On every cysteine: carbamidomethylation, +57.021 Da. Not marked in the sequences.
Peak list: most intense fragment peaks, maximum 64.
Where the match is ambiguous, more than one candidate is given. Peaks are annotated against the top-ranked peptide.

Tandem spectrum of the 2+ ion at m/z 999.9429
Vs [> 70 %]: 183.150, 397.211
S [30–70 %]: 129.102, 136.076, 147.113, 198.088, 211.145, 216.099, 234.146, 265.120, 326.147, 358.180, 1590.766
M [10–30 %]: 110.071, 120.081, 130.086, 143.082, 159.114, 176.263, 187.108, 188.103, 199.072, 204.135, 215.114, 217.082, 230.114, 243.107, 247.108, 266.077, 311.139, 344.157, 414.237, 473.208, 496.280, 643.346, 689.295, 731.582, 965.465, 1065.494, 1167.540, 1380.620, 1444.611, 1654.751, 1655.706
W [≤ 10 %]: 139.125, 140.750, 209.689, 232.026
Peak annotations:
198.09 b2-H2O
147.11 y1
216.10 b2
136.08 imm Y
129.10 y1-H2O
326.15 b4-H2O
187.11 y2-NH3
188.10 a2
130.09 y1-NH3
199.07 b2-NH3
344.16 b4
204.14 y2
Putative IDs:
1. SQGACLGARDPYCGWDGK picked at isotope +1, probability 15%
2. ESHM[Oxidation]VDDASEELKNYSK picked at isotope +1, probability 15%
Different peptides fit this precursor.
Measured neutral mass: 1997.871 Da (M+1 peak)

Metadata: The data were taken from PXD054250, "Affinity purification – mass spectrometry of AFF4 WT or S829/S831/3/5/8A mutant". The origin of the sample is Homo sapiens. Sample conditions: strain: HEK293T; material: cells; treatment: insulin; dose: 100 nM; time: 30 min; extract: anti-FLAG immunoprecipitation. Proteolysis was carried out with trypsin. Tandem mass spectra were obtained on Orbitrap Fusion Lumos. Where isotope peaks gave a fragment's charge, it was converted to its singly charged m/z.